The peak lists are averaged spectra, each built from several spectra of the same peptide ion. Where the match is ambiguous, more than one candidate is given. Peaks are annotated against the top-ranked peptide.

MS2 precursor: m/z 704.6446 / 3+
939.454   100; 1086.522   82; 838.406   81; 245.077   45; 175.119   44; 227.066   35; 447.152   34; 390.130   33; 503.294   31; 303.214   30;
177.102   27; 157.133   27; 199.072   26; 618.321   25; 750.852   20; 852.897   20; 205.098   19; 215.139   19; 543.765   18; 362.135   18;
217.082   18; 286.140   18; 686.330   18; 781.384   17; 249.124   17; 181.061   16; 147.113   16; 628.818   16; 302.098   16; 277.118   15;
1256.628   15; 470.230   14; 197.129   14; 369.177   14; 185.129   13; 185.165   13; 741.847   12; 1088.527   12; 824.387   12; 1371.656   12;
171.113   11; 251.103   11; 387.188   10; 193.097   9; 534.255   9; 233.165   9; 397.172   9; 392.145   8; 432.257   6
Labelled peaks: 939.45 y8, 1086.52 y9, 838.41 y7, 245.08 b2, 175.12 y1, 227.07 b2-H2O, 447.15 b4-H2O, 390.13 b3-H2O, 503.29 y4, 303.21 y2, 177.10 int(GF-CO), 618.32 y5, 750.85 y13++, 852.90 y15++, 205.10 int(GF), 543.77 y9++, 217.08 a2, 286.14 int(DGL), 686.33 y12++, 781.38 y6, 249.12 int(FT), 628.82 y11++, 302.10 int(EDG), 277.12 int(FE), 1256.63 y11, 470.23 y8++, 741.85 y13-H2O++, 824.39 y14++, 1371.66 y12, 171.11 int(GL), 392.15 int(FED), 432.26 y3
Plausible peptides:
#1 EDYGFEDGLFTGYDAEKR, 99%
Modifications: none | Elemental formula: C94H130N22O34 | Monoisotopic mass: 2110.9120 Da | Intensity explained: 78% | Protein match: Formate dehydrogenase-O major subunit (fdoG, P32176) | Species: Escherichia coli | Order not shown by the fragments: E1-D2, G8-L9

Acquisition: The sample was obtained from Escherichia coli. Fragmentation type: HCD.